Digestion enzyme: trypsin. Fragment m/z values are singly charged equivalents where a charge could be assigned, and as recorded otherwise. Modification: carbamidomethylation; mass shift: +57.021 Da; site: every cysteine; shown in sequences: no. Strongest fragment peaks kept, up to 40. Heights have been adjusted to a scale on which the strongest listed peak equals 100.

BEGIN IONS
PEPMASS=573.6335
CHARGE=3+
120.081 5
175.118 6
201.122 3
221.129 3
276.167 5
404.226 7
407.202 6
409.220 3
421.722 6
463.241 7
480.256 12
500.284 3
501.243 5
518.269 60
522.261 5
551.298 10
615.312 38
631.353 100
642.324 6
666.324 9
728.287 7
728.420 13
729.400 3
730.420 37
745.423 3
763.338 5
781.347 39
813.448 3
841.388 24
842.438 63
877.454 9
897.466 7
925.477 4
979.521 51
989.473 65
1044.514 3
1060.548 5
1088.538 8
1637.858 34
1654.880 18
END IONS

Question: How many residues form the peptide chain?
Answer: The peptide has 14 residues.

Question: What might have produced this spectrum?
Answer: TRLEDLNM[Oxidation]VLNQTR, probability 0.99

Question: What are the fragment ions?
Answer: y5 = 631.353; b8 = 989.473; b7 = 842.438; y4 = 518.269; b5 = 615.312; y6 = 730.420; y7 = 877.454; y11-NH3 2+ = 666.324; b9 = 1088.538; y3 = 404.226; y1 = 175.118; b7 2+ = 421.722; y2 = 276.167; y4-NH3 = 501.243; a9 = 1060.548; b8-CH4SO = 925.477; b4 = 500.284